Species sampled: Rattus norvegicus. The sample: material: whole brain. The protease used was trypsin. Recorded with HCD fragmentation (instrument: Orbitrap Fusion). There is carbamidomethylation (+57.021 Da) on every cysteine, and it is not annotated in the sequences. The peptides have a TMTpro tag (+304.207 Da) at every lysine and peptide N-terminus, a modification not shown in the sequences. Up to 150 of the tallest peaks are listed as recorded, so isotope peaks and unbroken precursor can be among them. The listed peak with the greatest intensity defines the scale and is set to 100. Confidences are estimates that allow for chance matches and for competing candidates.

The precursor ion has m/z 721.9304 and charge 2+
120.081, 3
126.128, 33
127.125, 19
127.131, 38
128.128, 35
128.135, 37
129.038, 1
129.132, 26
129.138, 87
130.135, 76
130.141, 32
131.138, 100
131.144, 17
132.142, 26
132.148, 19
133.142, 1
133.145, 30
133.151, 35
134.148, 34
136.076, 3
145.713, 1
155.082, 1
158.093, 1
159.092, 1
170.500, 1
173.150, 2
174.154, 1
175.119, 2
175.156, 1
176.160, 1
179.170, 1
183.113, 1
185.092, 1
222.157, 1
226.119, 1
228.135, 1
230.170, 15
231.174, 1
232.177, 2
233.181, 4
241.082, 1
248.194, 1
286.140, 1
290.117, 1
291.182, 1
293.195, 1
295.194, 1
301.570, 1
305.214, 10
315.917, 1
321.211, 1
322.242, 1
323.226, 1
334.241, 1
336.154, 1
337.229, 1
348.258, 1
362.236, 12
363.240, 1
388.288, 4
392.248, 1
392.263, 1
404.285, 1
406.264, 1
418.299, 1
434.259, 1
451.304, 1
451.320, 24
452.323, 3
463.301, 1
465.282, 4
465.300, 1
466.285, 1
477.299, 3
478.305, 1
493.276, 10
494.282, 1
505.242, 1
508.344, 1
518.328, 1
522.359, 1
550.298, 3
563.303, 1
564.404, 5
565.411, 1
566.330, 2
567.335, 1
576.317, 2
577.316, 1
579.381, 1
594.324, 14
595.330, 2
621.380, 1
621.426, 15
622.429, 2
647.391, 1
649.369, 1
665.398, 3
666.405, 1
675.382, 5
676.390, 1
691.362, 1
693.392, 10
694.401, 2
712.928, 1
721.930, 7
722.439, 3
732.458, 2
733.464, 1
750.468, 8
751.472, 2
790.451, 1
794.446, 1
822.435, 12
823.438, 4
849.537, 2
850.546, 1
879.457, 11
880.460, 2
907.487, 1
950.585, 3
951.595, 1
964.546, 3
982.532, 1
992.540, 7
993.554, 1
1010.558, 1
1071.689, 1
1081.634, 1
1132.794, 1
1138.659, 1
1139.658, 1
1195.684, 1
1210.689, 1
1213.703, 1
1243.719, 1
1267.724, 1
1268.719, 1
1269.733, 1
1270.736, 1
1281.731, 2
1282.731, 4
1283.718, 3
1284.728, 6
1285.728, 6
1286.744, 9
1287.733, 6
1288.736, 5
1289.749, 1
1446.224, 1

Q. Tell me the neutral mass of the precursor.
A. 1441.846 Da, obtained as 2 × (m/z − 1.00728).

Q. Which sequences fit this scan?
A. GMTVEGLK
ID confidence: 99%

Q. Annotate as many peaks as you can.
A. 126.128 tag reporter, 127.125 tag reporter, 127.131 tag reporter, 128.128 tag reporter, 128.135 tag reporter, 129.132 tag reporter, 129.138 tag reporter, 130.135 tag reporter, 130.141 tag reporter, 131.138 tag reporter, 131.144 tag reporter, 132.142 tag reporter, 132.148 tag reporter, 133.142 tag reporter, 133.145 tag reporter, 133.151 tag reporter, 134.148 tag reporter, 286.140 int VEG, 305.214 whole tag, 334.241 a1+, 362.236 b1+, 363.240 b1+ M+1, 451.320 y1+, 452.323 y1+ M+1, 465.282 a2+, 466.285 a2+ M+1, 493.276 b2+, 494.282 b2+ M+1, 564.404 y2+, 565.411 y2+ M+1, 566.330 a3+, 567.335 a3+ M+1, 576.317 b3-H2O+, 577.316 b3-H2O+ M+1, 594.324 b3+, 595.330 b3+ M+1, 621.426 y3+, 622.429 y3+ M+1, 665.398 a4+, 666.405 a4+ M+1, 675.382 b4-H2O+, 676.390 b4-H2O+ M+1, 693.392 b4+, 694.401 b4+ M+1, 712.928 prec-H2O++, 721.930 prec++, 722.439 prec++ M+1, 732.458 y4-H2O+, 733.464 y4-H2O+ M+1, 750.468 y4+, 751.472 y4+ M+1, 822.435 b5+, 823.438 b5+ M+1, 849.537 y5+, 850.546 y5+ M+1, 879.457 b6+, 880.460 b6+ M+1, 950.585 y6+, 951.595 y6+ M+1, 964.546 a7+, 992.540 b7+, 1081.634 y7+

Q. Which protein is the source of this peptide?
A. Bifunctional glutamate/proline--tRNA ligase (Eprs1, A0A8I6GJ92), residues 465 to 472 (other genes whose proteins hold it: 1).

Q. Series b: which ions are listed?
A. b1, b2, b3, b4, b5, b6 and b7.

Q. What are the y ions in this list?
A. y1, y2, y3, y4, y5, y6 and y7.